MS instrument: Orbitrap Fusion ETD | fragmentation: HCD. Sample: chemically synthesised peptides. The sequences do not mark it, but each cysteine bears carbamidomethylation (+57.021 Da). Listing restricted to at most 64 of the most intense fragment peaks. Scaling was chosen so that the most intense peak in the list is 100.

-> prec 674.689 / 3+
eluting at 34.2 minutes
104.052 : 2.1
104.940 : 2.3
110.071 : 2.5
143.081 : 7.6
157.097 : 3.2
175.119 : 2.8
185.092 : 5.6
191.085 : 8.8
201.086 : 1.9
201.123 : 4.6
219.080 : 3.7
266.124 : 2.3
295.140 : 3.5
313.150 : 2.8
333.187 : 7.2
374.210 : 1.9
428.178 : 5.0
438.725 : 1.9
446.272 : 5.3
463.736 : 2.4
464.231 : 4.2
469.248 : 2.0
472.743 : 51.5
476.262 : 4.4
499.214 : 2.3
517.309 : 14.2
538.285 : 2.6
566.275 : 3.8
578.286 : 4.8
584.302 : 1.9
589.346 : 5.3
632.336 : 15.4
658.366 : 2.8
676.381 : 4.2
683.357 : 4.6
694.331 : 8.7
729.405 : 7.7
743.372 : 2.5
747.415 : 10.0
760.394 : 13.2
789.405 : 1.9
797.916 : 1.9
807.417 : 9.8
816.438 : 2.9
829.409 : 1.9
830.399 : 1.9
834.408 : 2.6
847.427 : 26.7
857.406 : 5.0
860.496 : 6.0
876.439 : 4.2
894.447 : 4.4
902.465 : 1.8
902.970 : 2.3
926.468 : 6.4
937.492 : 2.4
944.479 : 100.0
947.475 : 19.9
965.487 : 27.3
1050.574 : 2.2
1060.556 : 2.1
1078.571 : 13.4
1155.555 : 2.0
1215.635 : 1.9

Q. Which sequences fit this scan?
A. SMPLHQISAIPSQDAISAR
Estimated confidence: confident

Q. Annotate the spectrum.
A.
y9+: 944.479
y9++: 472.743
b9+: 965.487
y8+: 847.427
b9-H2O+: 947.475
y6+: 632.336
y5+: 517.309
b10+: 1078.571
y7+: 760.394
b7+: 807.417
a2+: 191.085
b6+: 694.331
y3+: 333.187
y9-H2O+: 926.468
internal PS: 185.092
internal PLHQI: 589.346
y4+: 446.272
internal PSQD: 428.178
internal IS: 201.123
b8+: 894.447
internal PLHQ: 476.262
y9-NH3++: 464.231
internal PLHQIS: 676.381
b8-H2O+: 876.439
b5+: 566.275
b2+: 219.080
internal PSQ-H2O: 295.140
internal PS-CO: 157.097
y1+: 175.119
internal PSQ: 313.150
a5+: 538.285
H immonium: 110.071
y7-NH3+: 743.372
y9-H2O++: 463.736
a9+: 937.492
internal HQ: 266.124
internal PSQDA: 499.214
a10+: 1050.574
b10-H2O+: 1060.556
M immonium: 104.052
y8-H2O+: 829.409
b7-H2O+: 789.405
b8-H2O++: 438.725
y8-NH3+: 830.399
y12+: 1215.635

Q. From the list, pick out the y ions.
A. y1, y3, y4, y5, y6, y7, y8, y9 and y12.

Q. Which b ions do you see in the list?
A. b2, b5, b6, b7, b8, b9 and b10.

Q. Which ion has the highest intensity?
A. At m/z 944.479 the ion is y9+, which denotes the last 9 residues (PSQDAISAR), charge 1+.

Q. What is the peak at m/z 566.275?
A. The ion b5+ gives the peak at m/z 566.275; it corresponds to the first 5 residues (SMPLH), charge 1+.